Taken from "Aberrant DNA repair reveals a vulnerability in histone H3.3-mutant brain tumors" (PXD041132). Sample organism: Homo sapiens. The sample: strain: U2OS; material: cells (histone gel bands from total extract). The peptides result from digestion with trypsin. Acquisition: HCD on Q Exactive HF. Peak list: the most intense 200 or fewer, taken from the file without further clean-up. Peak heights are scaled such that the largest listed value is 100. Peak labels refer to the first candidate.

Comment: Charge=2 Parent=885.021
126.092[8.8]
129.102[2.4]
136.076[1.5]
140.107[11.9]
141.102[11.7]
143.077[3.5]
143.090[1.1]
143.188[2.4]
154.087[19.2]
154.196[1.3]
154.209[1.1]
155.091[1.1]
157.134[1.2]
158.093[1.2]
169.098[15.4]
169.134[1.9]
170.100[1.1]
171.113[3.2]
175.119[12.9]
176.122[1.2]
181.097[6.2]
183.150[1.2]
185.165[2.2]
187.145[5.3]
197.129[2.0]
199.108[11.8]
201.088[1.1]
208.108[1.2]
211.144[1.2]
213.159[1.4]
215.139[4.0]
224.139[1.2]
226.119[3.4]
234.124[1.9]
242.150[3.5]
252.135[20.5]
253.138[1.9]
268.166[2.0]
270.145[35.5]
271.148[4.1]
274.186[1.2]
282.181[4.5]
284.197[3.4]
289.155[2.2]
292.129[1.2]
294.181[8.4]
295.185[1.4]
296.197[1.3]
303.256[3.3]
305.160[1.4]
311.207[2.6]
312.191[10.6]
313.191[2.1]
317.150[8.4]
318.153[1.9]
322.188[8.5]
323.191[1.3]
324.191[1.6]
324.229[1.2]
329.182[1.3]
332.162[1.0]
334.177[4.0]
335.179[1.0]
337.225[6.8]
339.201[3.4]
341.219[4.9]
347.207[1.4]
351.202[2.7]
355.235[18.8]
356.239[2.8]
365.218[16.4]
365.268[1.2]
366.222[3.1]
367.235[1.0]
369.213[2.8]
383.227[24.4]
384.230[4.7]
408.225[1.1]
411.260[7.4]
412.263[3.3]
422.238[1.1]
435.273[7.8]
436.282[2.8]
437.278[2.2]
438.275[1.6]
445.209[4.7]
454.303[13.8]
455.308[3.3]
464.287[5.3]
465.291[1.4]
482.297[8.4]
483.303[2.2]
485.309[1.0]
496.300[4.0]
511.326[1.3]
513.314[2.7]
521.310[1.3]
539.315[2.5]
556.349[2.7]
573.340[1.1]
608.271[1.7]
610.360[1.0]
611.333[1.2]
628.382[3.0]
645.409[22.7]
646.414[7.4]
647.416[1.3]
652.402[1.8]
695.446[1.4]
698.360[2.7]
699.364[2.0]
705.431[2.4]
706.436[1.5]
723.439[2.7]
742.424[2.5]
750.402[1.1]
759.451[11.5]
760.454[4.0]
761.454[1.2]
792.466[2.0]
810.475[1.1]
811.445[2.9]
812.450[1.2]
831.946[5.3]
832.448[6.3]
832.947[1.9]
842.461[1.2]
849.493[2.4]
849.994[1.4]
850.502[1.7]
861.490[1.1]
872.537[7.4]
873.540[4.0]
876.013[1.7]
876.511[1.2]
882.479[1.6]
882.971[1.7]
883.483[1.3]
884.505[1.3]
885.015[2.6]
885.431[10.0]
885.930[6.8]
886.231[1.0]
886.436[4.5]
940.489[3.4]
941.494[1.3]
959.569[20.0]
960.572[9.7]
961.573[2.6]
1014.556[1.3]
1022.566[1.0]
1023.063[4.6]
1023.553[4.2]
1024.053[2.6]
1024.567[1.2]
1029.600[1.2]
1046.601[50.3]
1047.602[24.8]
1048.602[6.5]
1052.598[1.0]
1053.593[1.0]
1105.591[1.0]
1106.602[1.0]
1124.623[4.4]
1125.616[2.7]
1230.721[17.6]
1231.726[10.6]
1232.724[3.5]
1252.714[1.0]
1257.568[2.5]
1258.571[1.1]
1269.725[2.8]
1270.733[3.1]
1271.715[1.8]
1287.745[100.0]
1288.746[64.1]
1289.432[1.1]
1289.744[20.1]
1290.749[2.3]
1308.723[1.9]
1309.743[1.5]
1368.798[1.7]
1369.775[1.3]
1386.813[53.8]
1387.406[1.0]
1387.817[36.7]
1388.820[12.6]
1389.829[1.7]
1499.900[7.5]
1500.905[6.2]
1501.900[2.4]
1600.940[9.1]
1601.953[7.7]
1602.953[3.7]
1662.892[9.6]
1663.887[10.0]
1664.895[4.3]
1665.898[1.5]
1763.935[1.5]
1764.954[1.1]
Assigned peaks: y1+ (175.119) | y2+ (322.188) | y3+ (435.273) | y5+ (645.409) | y6+ (759.451) | y7+ (872.537) | y8+ (959.569) | y9+ (1046.601) | y10+ (1230.721) | y11+ (1287.745) | y12+ (1386.813) | y13+ (1499.900) | y14+ (1600.940) | b2+ (169.098) | b3+ (270.145) | b4+ (383.227) | b5+ (482.297) | b6+ (539.315) | b7+ (723.439) | b8+ (810.475) | b11+ (1124.623) | y1-NH3+ (158.093) | y2-NH3+ (305.160) | y5-NH3+ (628.382) | y6-NH3+ (742.424) | y11-H2O+ (1269.725) | y12-H2O+ (1368.798) | y12-NH3+ (1369.775) | b3-H2O+ (252.135) | b4-H2O+ (365.218) | b5-H2O+ (464.287) | b6-H2O+ (521.310) | b7-H2O+ (705.431) | b8-H2O+ (792.466) | a2+ (141.102) | a3+ (242.150) | a4+ (355.235) | a5+ (454.303) | a6+ (511.326) | a7+ (695.446) | parent-H2O++ (876.013) | parent++ (885.015) | int PT-CO (171.113) | int PT-H2O (181.097) | int PI-CO (183.150) | int IV-CO (185.165) | int TI-CO (187.145) | int TI-H2O (197.129) | int PT (199.108) | int PI (211.144) | int IV (213.159) | int TI (215.139) | int PTI-H2O (294.181) | int PTI (312.191) | int PIL (324.229) | int GK[+56.0262]S (329.182) | int VGK[+56.0262] (341.219) | int PTIV (411.260) | int LNPI (438.275) | int PTIVGK[+56.0262] (652.402) | b2+ isotope (170.100) | y1+ isotope (176.122) | b3-H2O+ isotope (253.138) | b3+ isotope (271.148) | int PTI-H2O isotope (295.185) | y2+ isotope (323.191) | a4+ isotope (356.239) | b4-H2O+ isotope (366.222) | b4+ isotope (384.230) | int PTIV isotope (412.263) | a5+ isotope (455.308) | b5-H2O+ isotope (465.291) | b5+ isotope (483.303) | y5+ isotope (646.414) | y5+ 2nd isotope (647.416) | b7-H2O+ isotope (706.436) | y6+ isotope (760.454) | y6+ 2nd isotope (761.454) | y7+ isotope (873.540) | parent-H2O++ isotope (876.511) | y8+ isotope (960.572) | y8+ 2nd isotope (961.573) | y9+ isotope (1047.602) | y9+ 2nd isotope (1048.602) | y10+ isotope (1231.726) | y10+ 2nd isotope (1232.724) | y11-H2O+ isotope (1270.733) | y11+ isotope (1288.746) | y11+ 2nd isotope (1289.744) | y11+ 3rd isotope (1290.749) | y12+ isotope (1387.817) | y12+ 2nd isotope (1388.820) | y12+ 3rd isotope (1389.829) | y13+ isotope (1500.905) | y13+ 2nd isotope (1501.900) | y14+ isotope (1601.953) | y14+ 2nd isotope (1602.953)
Shortlist:
* APTIVGK[+56.0262]SSLNPILFR (confidence 90%)
Calculated monoisotopic mass: 1768.0247 Da; Precursor neutral mass: 1768.027 Da